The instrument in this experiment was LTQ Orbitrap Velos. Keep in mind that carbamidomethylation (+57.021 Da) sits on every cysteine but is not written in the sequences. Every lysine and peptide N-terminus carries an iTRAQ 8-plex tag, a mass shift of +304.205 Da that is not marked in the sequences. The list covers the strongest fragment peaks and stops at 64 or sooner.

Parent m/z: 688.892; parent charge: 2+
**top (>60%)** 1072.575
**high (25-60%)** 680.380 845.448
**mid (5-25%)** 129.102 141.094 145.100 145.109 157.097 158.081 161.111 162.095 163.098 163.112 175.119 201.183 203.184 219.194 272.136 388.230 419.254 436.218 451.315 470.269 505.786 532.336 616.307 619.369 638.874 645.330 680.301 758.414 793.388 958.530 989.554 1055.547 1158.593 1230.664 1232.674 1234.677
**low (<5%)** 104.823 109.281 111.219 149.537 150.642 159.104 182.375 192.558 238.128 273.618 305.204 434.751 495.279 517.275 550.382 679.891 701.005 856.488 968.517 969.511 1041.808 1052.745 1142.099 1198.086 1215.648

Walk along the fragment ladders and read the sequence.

Charge 2+ and m/z 688.892 put the neutral mass of the precursor at 1375.769 Da.

y fragments, read from the C-terminus, starting with one water and one proton (19.018):
y1 175.119: +156.101 = R
y3 388.230: +213.111 = tentatively G + R, or N + V, order unknown
y4 517.275: +129.045 = E
y5 645.330: +128.055 = Q
y6 758.414: +113.084 = L/I
y7 845.448: +87.034 = S
y8 958.530: +113.082 = L/I
Last y -> MH+ (whole peptide): 418.25 = N with the terminal +304.21

Beginning at a proton (1.007), read the b ions from the N-terminus:
b1 419.254: +418.247 = N with the terminal +304.21
b2 532.336: +113.082 = L/I
b3 619.369: +87.033 = S
b ion 989.554: +370.185 = a gap, not read here
(MH+ - H2O) less the final b ion: 369.21 = a gap, not read here

Partial sequence: NLSLQE<gap 213.111>R. L stands for leucine or isoleucine, which have the same mass.

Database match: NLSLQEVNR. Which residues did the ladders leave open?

VN weighs 213.111, for the gap of 213.111.
Calculated mass 1375.773 Da; observed 1375.769 Da.

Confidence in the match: high
Assignments: y1 at 175.12; y2-NH3 at 272.14; y3 at 388.23; b1 at 419.25; y4 at 517.28; b2 at 532.34; b3 at 619.37; y5 at 645.33; p-H2O++ at 679.89; p-NH3++ at 680.38; y6 at 758.41; y7 at 845.45; y8 at 958.53; b6 at 989.55